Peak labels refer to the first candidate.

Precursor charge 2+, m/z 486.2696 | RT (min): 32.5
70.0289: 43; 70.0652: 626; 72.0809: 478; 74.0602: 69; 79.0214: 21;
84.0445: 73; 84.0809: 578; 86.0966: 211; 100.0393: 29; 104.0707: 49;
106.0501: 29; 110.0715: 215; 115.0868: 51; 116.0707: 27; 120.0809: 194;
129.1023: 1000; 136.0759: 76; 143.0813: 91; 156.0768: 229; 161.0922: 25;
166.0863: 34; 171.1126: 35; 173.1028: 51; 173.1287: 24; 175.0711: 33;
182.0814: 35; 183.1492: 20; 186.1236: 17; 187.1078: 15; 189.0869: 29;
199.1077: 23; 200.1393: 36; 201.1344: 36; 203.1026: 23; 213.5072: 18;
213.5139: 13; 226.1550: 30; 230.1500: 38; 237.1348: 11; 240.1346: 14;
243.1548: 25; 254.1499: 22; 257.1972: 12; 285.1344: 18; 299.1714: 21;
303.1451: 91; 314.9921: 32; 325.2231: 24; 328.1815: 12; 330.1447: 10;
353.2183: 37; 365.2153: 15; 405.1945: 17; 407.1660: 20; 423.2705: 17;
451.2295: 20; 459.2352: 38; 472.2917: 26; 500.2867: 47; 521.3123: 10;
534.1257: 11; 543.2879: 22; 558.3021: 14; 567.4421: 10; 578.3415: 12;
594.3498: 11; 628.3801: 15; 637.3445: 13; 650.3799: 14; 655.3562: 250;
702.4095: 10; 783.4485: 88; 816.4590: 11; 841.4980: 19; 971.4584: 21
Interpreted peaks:
ion	m/z
y1	156.08
y2	303.15
y4	459.24
y5	558.30
y6	655.36
y6++	328.18
y7	783.45
b2	189.09
b8	816.46
y2-H2O	285.13
b3-H2O	299.17
b4-NH3++	199.11
a2	161.09
int(KP)	226.16
int(TK)	230.15
int(PVG)	254.15
int(KPV)	325.22
int(PVGV)	353.22
int(PVGVF)	500.29
immonium P	70.07
immonium V	72.08
immonium T	74.06
immonium K-NH3	84.08
immonium H	110.07
immonium F	120.08
Possible sequences:
1) STKPVGVFH (99%)
Mods: none; Chemical formula: C45H70N12O12; Monoisotopic mass: 970.5236 Da; Mass error: +1.1 ppm; Intensity explained: 56%; Bonds covered: 6 of 8; Neutral mass: 970.525 Da; Residues the ladder does not order: S1-T2, G6-V7

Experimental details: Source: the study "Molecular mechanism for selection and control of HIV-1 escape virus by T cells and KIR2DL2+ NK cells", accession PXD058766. The study covers Homo sapiens and Human immunodeficiency virus 1. The sample: strain: CD4.221-C*12:02; material: B lymphoblastoid cells; treatment: HIV-1 NL4-3 PolV472A infection; genotype: virus Pol V472A mutant; time: 3 days post infection; extract: HLA class I peptides (W6/32 immunoprecipitation); fraction: even fraction pool. Take into account that no protease digestion was applied to these peptides. What were the spectra measured on? Q Exactive HF.